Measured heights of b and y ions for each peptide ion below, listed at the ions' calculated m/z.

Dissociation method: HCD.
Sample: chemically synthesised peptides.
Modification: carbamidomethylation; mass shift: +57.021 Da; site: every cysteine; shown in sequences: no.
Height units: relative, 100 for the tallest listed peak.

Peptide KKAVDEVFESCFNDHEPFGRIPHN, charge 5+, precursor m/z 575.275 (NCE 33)
(129.1022 98) b2++,
(133.0608 100) y1+,
(257.1972 11) b2+,
(270.1197 17) y2+,
(271.6685 8) b5++,
(328.2343 5) b3+,
(336.1898 18) b6++,
(347.1932 3) y6++,
(367.1725 36) y3+,
(385.7240 17) b7++,
(401.8721 3) y10+++,
(427.3027 15) b4+,
(459.2582 5) b8++,
(469.2538 46) y8++,
(478.2287 7) y12+++,
(480.2565 5) y4+,
(523.7795 4) b9++,
(527.2515 16) y13+++,
(533.7751 7) y9++,
(542.3297 17) b5+,
(567.2955 10) b10++,
(580.5951 24) y14+++,
(602.3045 27) y10++,
(609.6058 70) y15+++,
(636.3576 7) y5+,
(652.6199 17) y16+++,
(659.8180 18) y11++,
(671.3723 83) b6+,
(693.3791 14) y6+,
(701.6428 17) y17+++,
(716.8395 28) y12++,
(770.4407 42) b7+,
(790.3737 43) y13++,
(840.4475 5) y7+,
(870.3890 15) y14++,
(913.9050 49) y15++,
(917.5091 4) b8+,
(937.5002 52) y8+,
(978.4263 14) y16++,
(1066.5428 8) y9+,
(1203.6018 3) y10+

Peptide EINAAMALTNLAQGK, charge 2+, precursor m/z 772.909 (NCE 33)
(147.1128 49) y1+,
(204.1343 42) y2+,
(243.1339 100) b2+,
(332.1928 27) y3+,
(357.1768 76) b3+,
(403.2299 40) y4+,
(428.2140 37) b4+,
(499.2511 20) b5+,
(516.3140 14) y5+,
(630.3569 21) y6+,
(731.4046 61) y7+,
(844.4887 62) y8+,
(915.5258 86) y9+,
(1046.5663 88) y10+,
(1117.6034 60) y11+,
(1188.6405 21) y12+,
(1302.6835 18) y13+

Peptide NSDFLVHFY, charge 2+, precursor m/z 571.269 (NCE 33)
(182.0812 9) y1+,
(202.0822 48) b2+,
(317.1092 17) b3+,
(329.1496 21) y2+,
(413.2183 2) y6++,
(464.1776 7) b4+,
(466.2085 100) y3+,
(565.2769 42) y4+,
(577.2617 3) b5+,
(678.3610 30) y5+,
(825.4294 28) y6+,
(940.4564 24) y7+,
(1027.4884 10) y8+

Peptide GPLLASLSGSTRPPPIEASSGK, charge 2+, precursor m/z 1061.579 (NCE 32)
(147.1128 21) y1+,
(155.0815 39) b2+,
(204.1343 15) y2+,
(268.1656 54) b3+,
(291.1663 23) y3+,
(378.1983 24) y4+,
(449.2354 22) y5+,
(539.3188 19) b6+,
(578.2780 21) y6+,
(835.9390 16) y17++,
(871.4576 30) y18++,
(927.9996 20) y19++,
(982.5204 100) y10+,
(1140.6372 85) b12+,
(1383.7227 32) y14+,
(1470.7546 77) y15+,
(1544.8795 22) b16+,
(1583.8387 36) y16+,
(1670.8708 55) y17+,
(1741.9080 47) y18+

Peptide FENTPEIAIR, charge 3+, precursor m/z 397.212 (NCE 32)
(175.1190 49) y1+,
(277.1183 39) b2+,
(288.2030 32) y2+,
(349.7134 4) y6++,
(359.2401 100) y3+,
(391.1612 12) b3+,
(472.3242 57) y4+,
(601.3668 22) y5+,
(698.4196 8) y6+,
(718.3043 4) b6+

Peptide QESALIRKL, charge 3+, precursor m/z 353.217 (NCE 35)
(132.1019 44) y1+,
(260.1969 13) y2+,
(321.7367 25) y5++,
(357.2552 18) y6++,
(400.7713 9) y7++,
(416.2980 56) y3+,
(529.3820 100) y4+,
(642.4661 62) y5+,
(713.5032 15) y6+

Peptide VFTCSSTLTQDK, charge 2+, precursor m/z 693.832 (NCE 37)
(147.1128 15) y1+,
(247.1441 75) b2+,
(262.1397 41) y2+,
(348.1918 14) b3+,
(390.1983 29) y3+,
(491.2460 100) y4+,
(520.2399 5) y9++,
(570.7637 2) y10++,
(604.3301 35) y5+,
(705.3777 33) y6+,
(792.4098 51) y7+,
(879.4418 100) y8+,
(1039.4724 49) y9+,
(1140.5201 61) y10+,
(1287.5885 7) y11+

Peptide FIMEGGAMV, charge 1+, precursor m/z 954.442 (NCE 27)
(249.1267 10) y2+,
(261.1598 29) b2+,
(320.1638 1) y3+,
(392.2002 15) b3+,
(434.2068 12) y5+,
(521.2429 19) b4+,
(563.2494 21) y6+,
(578.2643 9) b5+,
(635.2858 19) b6+,
(694.2899 36) y7+,
(706.3229 100) b7+,
(807.3739 2) y8+,
(837.3633 44) b8+

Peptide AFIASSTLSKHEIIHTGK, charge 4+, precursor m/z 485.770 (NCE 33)
(147.1128 32) y1+,
(204.1343 17) y2+,
(219.1128 77) b2+,
(221.6241 3) y4++,
(305.1819 41) y3+,
(332.1969 12) b3+,
(442.2408 39) y4+,
(455.2613 5) y12+++,
(467.7589 17) y8++,
(484.2719 15) y13+++,
(513.2826 25) y14+++,
(531.8063 7) y9++,
(536.9617 29) y15+++,
(555.3250 21) y5+,
(574.6563 9) y16+++,
(575.3224 34) y10++,
(631.8644 23) y11++,
(668.4090 31) y6+,
(682.3882 40) y12++,
(725.9042 53) y13++,
(769.4203 100) y14++,
(797.4516 18) y7+,
(804.9388 69) y15++,
(861.4809 3) y16++,
(934.5105 22) y8+,
(1062.6055 3) y9+,
(1149.6375 9) y10+

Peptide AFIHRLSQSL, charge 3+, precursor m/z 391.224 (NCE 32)
(110.0706 35) immonium H,
(132.1019 100) y1+,
(219.1128 75) b2+,
(219.1339 24) y2+,
(313.1821 18) b5++,
(369.7241 7) b6++,
(413.2401 20) b7++,
(469.2558 9) b4+,
(477.2694 29) b8++,
(625.3569 22) b5+,
(738.4410 8) b6+,
(825.4730 20) b7+,
(953.5316 6) b8+,
(953.5527 6) y8+

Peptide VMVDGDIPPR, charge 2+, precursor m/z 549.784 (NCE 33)
(175.1190 20) y1+,
(231.1162 70) b2+,
(272.1717 9) y2+,
(330.1846 3) b3+,
(369.2245 54) y3+,
(445.2115 6) b4+,
(482.3085 69) y4+,
(502.2330 9) b5+,
(597.3355 5) y5+,
(654.3569 45) y6+,
(769.3839 85) y7+,
(868.4523 100) y8+,
(999.4928 14) y9+

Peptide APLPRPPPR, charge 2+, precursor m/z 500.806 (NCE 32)
(169.0972 100) b2+,
(175.1190 70) y1+,
(272.1717 5) y2+,
(282.1812 27) b3+,
(316.6976 15) b6++,
(360.2192 52) y6++,
(365.2239 7) b7++,
(369.2245 12) y3+,
(416.7612 11) y7++,
(465.2876 44) y8++,
(466.2773 100) y4+,
(535.3351 43) b5+,
(632.3879 6) b6+,
(719.4311 22) y6+,
(826.4934 21) b8+,
(832.5152 7) y7+

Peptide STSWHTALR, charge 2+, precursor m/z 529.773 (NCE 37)
(175.1190 48) y1+,
(189.0870 15) b2+,
(276.1190 3) b3+,
(288.2030 10) y2+,
(299.1770 39) y5++,
(359.2401 22) y3+,
(392.2166 11) y6++,
(435.7327 12) y7++,
(460.2878 77) y4+,
(486.2565 5) y8++,
(597.3467 100) y5+,
(599.2573 2) b5+,
(783.4260 28) y6+,
(870.4581 39) y7+,
(884.4261 2) b8+

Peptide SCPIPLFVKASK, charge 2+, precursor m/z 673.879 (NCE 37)
(147.1128 10) y1+,
(234.1448 10) y2+,
(248.0699 92) b2+,
(305.1819 16) y3+,
(345.1227 17) b3+,
(396.7525 1) y7++,
(433.2769 39) y4+,
(445.2789 26) y8++,
(458.2068 5) b4+,
(532.3453 22) y5+,
(679.4138 33) y6+,
(792.4978 12) y7+,
(889.5505 100) y8+,
(1002.6346 4) y9+,
(1099.6874 24) y10+